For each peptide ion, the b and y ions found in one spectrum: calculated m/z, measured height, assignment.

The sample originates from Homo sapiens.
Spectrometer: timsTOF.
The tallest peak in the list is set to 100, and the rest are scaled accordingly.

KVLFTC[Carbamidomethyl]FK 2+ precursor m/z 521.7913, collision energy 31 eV
294.1812 28% <y2>
341.2547 28% <b3>
454.2119 100% <y3>
488.3231 7% <b4>
555.2595 40% <y4>
589.3708 18% <b5>
702.3279 61% <y5>
749.4015 22% <b6>
815.4120 82% <y6>
914.4804 31% <y7>

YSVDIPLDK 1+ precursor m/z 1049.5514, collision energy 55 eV
375.2238 69% <y3>
465.1980 63% <b4>
472.2766 100% <y4>
578.2820 66% <b5>
585.3607 65% <y5>
675.3348 32% <b6>
700.3876 65% <y6>
799.4560 52% <y7>

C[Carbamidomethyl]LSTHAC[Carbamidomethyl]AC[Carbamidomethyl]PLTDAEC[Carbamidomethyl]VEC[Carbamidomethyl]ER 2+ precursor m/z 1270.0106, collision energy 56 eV
464.1922 48% <y3>
599.2606 78% <b5>
670.2977 57% <b6>
830.3284 80% <b7>
901.3655 69% <b8>
1271.5330 100% <b11>

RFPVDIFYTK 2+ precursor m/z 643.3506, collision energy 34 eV
411.2238 95% <y3>
558.2922 44% <y4>
615.3250 100% <b5>
671.3763 42% <y5>
728.4090 33% <b6>
875.4774 44% <b7>
1038.5408 31% <b8>
1139.5884 25% <b9>